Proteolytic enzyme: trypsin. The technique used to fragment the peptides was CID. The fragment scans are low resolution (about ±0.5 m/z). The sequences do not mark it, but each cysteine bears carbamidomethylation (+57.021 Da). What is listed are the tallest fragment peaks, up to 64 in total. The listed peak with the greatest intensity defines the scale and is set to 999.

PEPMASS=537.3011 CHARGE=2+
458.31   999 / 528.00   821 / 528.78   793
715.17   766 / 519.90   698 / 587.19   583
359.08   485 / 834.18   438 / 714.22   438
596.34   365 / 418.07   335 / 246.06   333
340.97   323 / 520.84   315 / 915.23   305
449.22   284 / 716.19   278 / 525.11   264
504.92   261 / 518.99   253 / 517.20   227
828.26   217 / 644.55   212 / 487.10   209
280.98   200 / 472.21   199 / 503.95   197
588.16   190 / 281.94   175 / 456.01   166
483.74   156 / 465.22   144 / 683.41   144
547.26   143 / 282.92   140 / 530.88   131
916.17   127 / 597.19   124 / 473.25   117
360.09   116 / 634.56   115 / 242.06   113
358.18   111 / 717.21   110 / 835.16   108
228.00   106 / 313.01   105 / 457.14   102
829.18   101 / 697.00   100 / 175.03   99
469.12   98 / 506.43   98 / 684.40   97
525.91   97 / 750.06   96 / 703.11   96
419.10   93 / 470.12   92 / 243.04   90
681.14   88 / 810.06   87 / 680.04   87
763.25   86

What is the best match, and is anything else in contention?
  SASLQDIIAR (99%)

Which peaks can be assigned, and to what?
ion	m/z
y8^2	458.31
parent-H2O^2	528.00
y6 or b7	715.17
y5	587.19
y3 or b4	359.08
y2	246.06
b4-H2O or y3-H2O	340.97
y8	915.23
b8 or y7	828.26
b5	487.10
y4	472.21
y5 iso1	588.16
y8 iso1	916.17
y6^2	358.18
b3-H2O or y2-H2O	228.00
y1	175.03
b5-H2O	469.12